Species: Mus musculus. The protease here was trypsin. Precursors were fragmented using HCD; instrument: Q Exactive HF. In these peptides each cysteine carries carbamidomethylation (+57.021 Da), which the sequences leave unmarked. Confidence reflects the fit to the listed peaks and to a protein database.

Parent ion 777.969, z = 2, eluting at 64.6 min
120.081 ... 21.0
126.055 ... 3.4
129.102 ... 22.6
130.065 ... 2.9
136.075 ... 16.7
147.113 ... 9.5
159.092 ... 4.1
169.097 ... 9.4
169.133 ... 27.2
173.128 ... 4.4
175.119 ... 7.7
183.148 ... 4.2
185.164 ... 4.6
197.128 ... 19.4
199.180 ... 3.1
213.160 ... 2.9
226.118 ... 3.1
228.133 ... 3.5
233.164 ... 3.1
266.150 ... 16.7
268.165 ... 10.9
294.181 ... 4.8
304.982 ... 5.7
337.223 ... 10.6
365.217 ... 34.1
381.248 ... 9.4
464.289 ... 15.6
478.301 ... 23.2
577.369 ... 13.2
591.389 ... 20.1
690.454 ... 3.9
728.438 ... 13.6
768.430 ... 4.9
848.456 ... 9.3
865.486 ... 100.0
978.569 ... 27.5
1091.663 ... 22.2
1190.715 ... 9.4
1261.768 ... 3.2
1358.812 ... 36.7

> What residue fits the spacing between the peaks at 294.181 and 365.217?
Between the peaks lies a gap of 71.036, matching alanine (A), for which the residue mass is 71.037.

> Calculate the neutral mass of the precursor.
With 1.00728 as the proton mass, (m/z − 1.00728) × 2 = 1553.923 Da.

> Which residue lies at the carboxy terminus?
Arginine, R.

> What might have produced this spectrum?
1) VPPAVIIPPAAPLSGR (very strong)

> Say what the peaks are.
* 175.12 = y1
* 768.43 = y8
* 865.49 = y9
* 978.57 = y10
* 1091.66 = y11
* 1190.72 = y12
* 1261.77 = y13
* 1358.81 = y14
* 728.44 = y15^2
* 197.13 = b2
* 294.18 = b3
* 365.22 = b4
* 464.29 = b5
* 577.37 = b6
* 690.45 = b7
* 848.46 = y9-17
* 169.13 = a2
* 337.22 = a4
* 169.10 = int PA
* 185.16 = int VI-28
* 213.16 = int VI
* 266.15 = int PPA
* 268.17 = int PAV
* 381.25 = int PAVI
* 478.30 = int PPAVI
* 591.39 = int PPAVII

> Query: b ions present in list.
b2, b3, b4, b5, b6 and b7.

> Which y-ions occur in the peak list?
y1, y8, y9, y10, y11, y12, y13, y14 and y15.